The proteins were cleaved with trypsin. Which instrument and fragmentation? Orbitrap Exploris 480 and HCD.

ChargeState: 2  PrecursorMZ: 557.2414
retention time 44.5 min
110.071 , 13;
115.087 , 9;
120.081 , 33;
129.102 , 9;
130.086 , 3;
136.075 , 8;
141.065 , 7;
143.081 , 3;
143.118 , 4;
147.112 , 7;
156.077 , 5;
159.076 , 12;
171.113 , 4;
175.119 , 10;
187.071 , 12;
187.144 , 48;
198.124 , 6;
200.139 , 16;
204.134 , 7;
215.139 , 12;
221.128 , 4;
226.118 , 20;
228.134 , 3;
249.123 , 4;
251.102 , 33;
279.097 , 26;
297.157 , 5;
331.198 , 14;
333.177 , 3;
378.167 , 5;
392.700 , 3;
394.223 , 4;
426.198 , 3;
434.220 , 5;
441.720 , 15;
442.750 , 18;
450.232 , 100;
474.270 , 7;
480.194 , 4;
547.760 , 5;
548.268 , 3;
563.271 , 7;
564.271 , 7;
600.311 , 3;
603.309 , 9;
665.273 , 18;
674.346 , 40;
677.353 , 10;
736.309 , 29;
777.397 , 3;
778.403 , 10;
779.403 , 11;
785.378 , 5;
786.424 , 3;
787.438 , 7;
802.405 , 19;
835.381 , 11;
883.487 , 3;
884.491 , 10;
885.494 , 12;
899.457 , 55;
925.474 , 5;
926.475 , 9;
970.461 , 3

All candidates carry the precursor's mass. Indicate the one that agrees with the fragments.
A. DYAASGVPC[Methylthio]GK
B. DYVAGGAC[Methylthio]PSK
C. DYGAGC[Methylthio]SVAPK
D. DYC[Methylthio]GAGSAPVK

Candidate B, DYVAGGAC[Methylthio]PSK.

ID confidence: 99%
Interpreted peaks: 147.112: y1 +K, 331.198: y3 +PS, 480.194: y4 +C[Methylthio], 665.273: y7 +GGA, 736.309: y8 +A, 835.381: y9 +V, 279.097: b2 +DY, 378.167: b3 +V, 129.102: y1-H2O, 130.086: y1-NH3, 251.102: a2, 136.075: immonium Y
Probably mixed in: TLPQAEALDR (2+), giving 175.119: y1, 215.139: b2, 474.270: y4, 603.309: y5, 674.346: y6, 802.405: y7, 899.457: y8